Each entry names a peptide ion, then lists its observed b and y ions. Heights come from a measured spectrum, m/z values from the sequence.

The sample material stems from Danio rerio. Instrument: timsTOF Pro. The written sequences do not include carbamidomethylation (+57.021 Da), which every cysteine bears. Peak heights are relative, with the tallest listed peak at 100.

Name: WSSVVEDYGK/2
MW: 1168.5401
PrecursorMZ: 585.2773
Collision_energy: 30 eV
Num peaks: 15
204.134 25 y(2)
274.119 30 b(2)
361.151 5 b(3)
367.198 45 y(3)
460.219 20 b(4)
482.225 52 y(4)
559.287 7 b(5)
611.267 100 y(5)
710.336 61 y(6)
803.357 16 b(7)
809.404 20 y(7)
896.436 28 y(8)
966.420 16 b(8)
983.468 14 y(9)
1023.442 21 b(9)

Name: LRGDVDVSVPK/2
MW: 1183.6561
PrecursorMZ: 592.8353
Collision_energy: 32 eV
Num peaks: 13
244.166 100 y(2)
343.234 31 y(3)
442.241 35 b(4)
529.334 33 y(5)
541.309 42 b(5)
644.361 21 y(6)
656.336 42 b(6)
743.430 9 y(7)
755.405 59 b(7)
842.437 43 b(8)
858.457 16 y(8)
915.478 30 y(9)
941.505 68 b(9)

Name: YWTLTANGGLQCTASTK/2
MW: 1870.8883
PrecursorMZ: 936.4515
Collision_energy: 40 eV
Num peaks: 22
248.160 9 y(2)
335.193 100 y(3)
350.150 48 b(2)
406.230 50 y(4)
451.198 49 b(3)
507.277 30 y(5)
564.282 11 b(4)
665.329 42 b(5)
667.308 39 y(6)
736.366 44 b(6)
795.367 44 y(7)
850.409 71 b(7)
907.431 47 b(8)
908.451 24 y(8)
965.472 22 y(9)
1022.494 30 y(10)
1136.536 9 y(11)
1205.595 20 b(11)
1207.574 25 y(12)
1308.621 29 y(13)
1421.705 11 y(14)
1466.673 9 b(13)

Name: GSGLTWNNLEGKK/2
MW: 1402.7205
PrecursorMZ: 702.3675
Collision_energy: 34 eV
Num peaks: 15
315.166 65 b(4)
332.229 100 y(3)
416.214 34 b(5)
461.272 13 y(4)
574.356 19 y(5)
602.293 26 b(6)
688.399 16 y(6)
802.442 60 y(7)
830.379 23 b(8)
943.463 12 b(9)
988.521 69 y(8)
1072.506 5 b(10)
1089.569 40 y(9)
1202.653 6 y(10)
1259.674 12 y(11)

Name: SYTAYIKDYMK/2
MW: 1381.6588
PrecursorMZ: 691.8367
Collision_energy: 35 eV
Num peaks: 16
251.103 53 b(2)
278.153 37 y(2)
352.150 58 b(3)
423.187 42 b(4)
441.217 84 y(3)
556.244 86 y(4)
586.251 18 b(5)
684.339 40 y(5)
699.335 100 b(6)
797.423 46 y(6)
827.430 58 b(7)
942.457 72 b(8)
960.486 77 y(7)
1031.523 47 y(8)
1105.520 42 b(9)
1132.571 25 y(9)

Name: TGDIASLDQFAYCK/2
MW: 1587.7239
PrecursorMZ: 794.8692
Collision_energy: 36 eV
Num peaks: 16
274.103 97 b(3)
307.143 56 y(2)
387.187 95 b(4)
458.225 29 b(5)
470.207 100 y(3)
541.244 47 y(4)
545.257 78 b(6)
658.341 42 b(7)
688.312 13 y(5)
773.368 29 b(8)
816.371 45 y(6)
931.398 22 y(7)
1044.482 53 y(8)
1048.495 57 b(10)
1131.514 10 y(9)
1202.551 28 y(10)

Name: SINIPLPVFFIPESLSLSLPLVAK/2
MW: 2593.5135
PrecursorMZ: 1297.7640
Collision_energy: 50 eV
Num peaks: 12
315.166 14 b(3)
428.250 100 b(4)
525.303 65 b(5)
527.355 28 y(5)
638.387 67 b(6)
640.439 11 y(6)
727.471 61 y(7)
735.440 56 b(7)
834.508 25 b(8)
840.555 35 y(8)
927.587 13 y(9)
1353.799 65 y(13)

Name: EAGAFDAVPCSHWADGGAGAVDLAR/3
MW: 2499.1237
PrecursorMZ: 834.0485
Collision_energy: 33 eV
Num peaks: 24
329.146 36 b(4)
476.214 79 b(5)
573.336 27 y(5)
591.241 13 b(6)
629.812 100 y(13)(2+)
644.373 37 y(6)
662.278 70 b(7)
701.394 75 y(7)
741.858 98 y(15)(2+)
761.346 47 b(8)
772.431 27 y(8)
821.873 43 y(16)(2+)
864.857 77 b(17)(2+)
870.400 73 y(17)(2+)
886.474 22 y(10)
919.934 62 y(18)(2+)
955.452 50 y(19)(2+)
1001.501 11 y(11)
1012.966 49 y(20)(2+)
1013.939 100 b(21)(2+)
1072.538 14 y(12)
1086.500 53 y(21)(2+)
1122.019 23 y(22)(2+)
1150.529 64 y(23)(2+)

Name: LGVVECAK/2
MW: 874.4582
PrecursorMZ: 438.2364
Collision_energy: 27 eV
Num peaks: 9
218.150 9 y(2)
270.181 14 b(3)
369.250 2 b(4)
378.181 92 y(3)
498.292 6 b(5)
507.223 100 y(4)
606.292 68 y(5)
705.360 13 y(6)
762.381 17 y(7)

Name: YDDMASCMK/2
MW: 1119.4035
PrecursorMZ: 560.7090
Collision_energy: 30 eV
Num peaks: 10
278.153 25 y(2)
279.098 37 b(2)
394.124 68 b(3)
438.184 88 y(3)
525.216 100 y(4)
596.253 60 y(5)
727.294 72 y(6)
842.320 66 y(7)
843.265 7 b(7)
957.347 39 y(8)

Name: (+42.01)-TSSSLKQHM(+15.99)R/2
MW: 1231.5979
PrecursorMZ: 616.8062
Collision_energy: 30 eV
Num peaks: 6
405.162 15 b(4)
715.367 100 y(5)
774.399 6 b(7)
828.451 33 y(6)
915.483 35 y(7)
1058.494 6 b(9)

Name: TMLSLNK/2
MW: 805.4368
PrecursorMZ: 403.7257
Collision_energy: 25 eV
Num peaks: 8
233.095 33 b(2)
261.156 20 y(2)
346.180 13 b(3)
374.240 55 y(3)
433.212 14 b(4)
461.272 100 y(4)
574.356 77 y(5)
705.396 43 y(6)

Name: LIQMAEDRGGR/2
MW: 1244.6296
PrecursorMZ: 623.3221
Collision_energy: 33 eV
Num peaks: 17
227.175 54 b(2)
289.162 88 y(3)
355.234 100 b(3)
445.263 77 y(4)
486.274 32 b(4)
557.312 48 b(5)
560.290 77 y(5)
686.354 38 b(6)
689.333 15 y(6)
760.370 32 y(7)
801.381 20 b(7)
891.410 31 y(8)
957.482 68 b(8)
1014.504 29 b(9)
1019.469 15 y(9)
1071.525 17 b(10)
1132.553 65 y(10)

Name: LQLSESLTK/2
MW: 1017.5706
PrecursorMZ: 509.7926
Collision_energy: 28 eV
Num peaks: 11
242.150 14 b(2)
248.160 10 y(2)
355.234 11 b(3)
361.245 19 y(3)
448.277 36 y(4)
577.319 12 y(5)
658.341 5 b(6)
664.351 66 y(6)
777.435 100 y(7)
872.472 7 b(8)
905.494 18 y(8)